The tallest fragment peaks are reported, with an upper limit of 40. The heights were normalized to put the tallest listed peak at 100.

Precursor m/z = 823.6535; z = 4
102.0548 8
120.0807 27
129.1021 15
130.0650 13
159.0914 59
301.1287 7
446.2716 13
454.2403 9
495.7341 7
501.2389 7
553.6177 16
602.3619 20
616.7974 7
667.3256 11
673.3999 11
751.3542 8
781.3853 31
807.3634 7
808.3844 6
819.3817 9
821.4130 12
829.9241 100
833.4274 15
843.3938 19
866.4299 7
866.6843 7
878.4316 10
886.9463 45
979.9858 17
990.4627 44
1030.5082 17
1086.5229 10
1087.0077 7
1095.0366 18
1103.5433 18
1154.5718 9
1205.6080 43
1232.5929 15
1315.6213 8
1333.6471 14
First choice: NRIESEGGFIETWNPNNKPFQC[Carbamidomethyl]AGVALSR
Confidence: 0.90
PTMs: carbamidomethylation on C22
Monoisotopic mass: 3290.5891 Da
Precursor mass error: -1.3 ppm
Share of listed intensity explained: 85%
Bonds covered: 12 of 28
Measured neutral mass: 3290.585 Da
Cleavage: one end was not made by the enzyme
Order not fixed by the main ion series: N1-G8, P15-K18, P19-Q21, G24-V25, A26-R29
Assignments: 446.2716 is y4, 602.3619 is y6, 673.3999 is y7, 833.4274 is y8, 1205.6080 is y11, 829.9241 is y15²⁺, 553.6177 is y15³⁺, 886.9463 is y16²⁺, 979.9858 is y17²⁺, 1030.5082 is y18²⁺, 1095.0366 is y19²⁺, 843.3938 is b8, 990.4627 is b9, 495.7341 is b9²⁺, 1103.5433 is b10, 1232.5929 is b11, 616.7974 is b11²⁺, 1333.6471 is b12, 667.3256 is b12²⁺, 821.4130 is y15-NH3²⁺, 878.4316 is y16-NH3²⁺, 1086.5229 is b10-NH3, 1315.6213 is b12-H2O, 751.3542 is b13-H2O²⁺, 808.3844 is b14-H2O²⁺, 301.1287 is int(WN), 454.2403 is int(PNNK), 102.0548 is imm(E), 120.0807 is imm(F), 159.0914 is imm(W)

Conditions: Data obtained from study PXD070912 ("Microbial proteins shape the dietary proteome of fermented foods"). Conditions of this sample: material: tempeh; extract: SDS lysate, S-Trap tryptic peptides. enzyme=trypsin. Instrument: Orbitrap Exploris 480; fragmentation: HCD.